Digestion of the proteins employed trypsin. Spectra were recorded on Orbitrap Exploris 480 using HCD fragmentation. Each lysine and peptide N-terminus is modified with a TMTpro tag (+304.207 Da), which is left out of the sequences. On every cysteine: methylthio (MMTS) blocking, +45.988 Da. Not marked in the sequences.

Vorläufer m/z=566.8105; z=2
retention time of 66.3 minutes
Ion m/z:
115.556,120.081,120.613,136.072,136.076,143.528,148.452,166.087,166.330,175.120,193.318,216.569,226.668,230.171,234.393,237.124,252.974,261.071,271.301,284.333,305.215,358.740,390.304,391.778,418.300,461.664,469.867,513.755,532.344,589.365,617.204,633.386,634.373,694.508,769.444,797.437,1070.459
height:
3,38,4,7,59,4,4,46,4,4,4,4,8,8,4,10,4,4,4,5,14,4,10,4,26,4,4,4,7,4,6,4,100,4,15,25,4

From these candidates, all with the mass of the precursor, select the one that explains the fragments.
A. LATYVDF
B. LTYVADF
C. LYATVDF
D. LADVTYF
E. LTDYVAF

E - LTDYVAF.

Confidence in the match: 0.90
Peak assignments: 120.081: F immonium, 136.076: Y immonium, 166.087: y_1, 237.124: y_2, 305.215: cleaved tag, 390.304: a_1, 418.300: b_1, 634.373: b_3, 769.444: a_4, 797.437: b_4